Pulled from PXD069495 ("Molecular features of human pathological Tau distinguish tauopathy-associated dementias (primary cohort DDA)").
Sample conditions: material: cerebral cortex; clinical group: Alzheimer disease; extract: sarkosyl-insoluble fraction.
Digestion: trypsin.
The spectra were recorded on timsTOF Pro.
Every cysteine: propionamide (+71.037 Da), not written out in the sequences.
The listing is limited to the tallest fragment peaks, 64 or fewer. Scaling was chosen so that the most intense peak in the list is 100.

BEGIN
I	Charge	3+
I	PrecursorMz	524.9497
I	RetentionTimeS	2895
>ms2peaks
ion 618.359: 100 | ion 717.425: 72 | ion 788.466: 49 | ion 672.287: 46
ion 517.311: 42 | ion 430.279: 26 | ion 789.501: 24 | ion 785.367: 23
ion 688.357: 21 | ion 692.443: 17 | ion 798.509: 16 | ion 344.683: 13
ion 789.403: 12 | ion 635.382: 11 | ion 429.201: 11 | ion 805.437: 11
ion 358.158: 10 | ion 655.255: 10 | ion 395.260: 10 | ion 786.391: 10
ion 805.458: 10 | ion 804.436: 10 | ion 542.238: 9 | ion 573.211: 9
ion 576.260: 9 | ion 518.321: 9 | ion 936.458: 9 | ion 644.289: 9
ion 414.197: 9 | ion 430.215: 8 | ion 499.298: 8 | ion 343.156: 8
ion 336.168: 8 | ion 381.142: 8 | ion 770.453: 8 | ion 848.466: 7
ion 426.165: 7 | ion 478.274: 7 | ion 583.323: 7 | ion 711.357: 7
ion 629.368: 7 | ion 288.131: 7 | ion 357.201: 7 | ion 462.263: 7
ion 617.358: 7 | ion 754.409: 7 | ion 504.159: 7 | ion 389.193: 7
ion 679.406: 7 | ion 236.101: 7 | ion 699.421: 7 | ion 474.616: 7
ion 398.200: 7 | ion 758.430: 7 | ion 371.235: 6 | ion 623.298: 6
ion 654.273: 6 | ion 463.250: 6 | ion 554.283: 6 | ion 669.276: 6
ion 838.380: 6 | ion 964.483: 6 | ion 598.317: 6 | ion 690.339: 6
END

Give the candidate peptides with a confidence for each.
* VEEAENIAVTSGVVR | 99%

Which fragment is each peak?
358.158 b3 | 429.201 b4 | 430.279 y4 | 499.298 y5-H2O | 517.311 y5 | 618.359 y6 | 644.289 a6 | 654.273 b6-H2O | 655.255 b6-NH3 | 672.287 b6 | 699.421 y7-H2O | 717.425 y7 | 770.453 y8-H2O | 785.367 b7 | 788.466 y8

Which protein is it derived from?
Gamma-synuclein (SNCG, O76070), residues 82 to 96.

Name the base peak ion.
Ion y6 is the peak at m/z 618.359: the last 6 residues (TSGVVR), charge 1+.

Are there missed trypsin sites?
None were missed.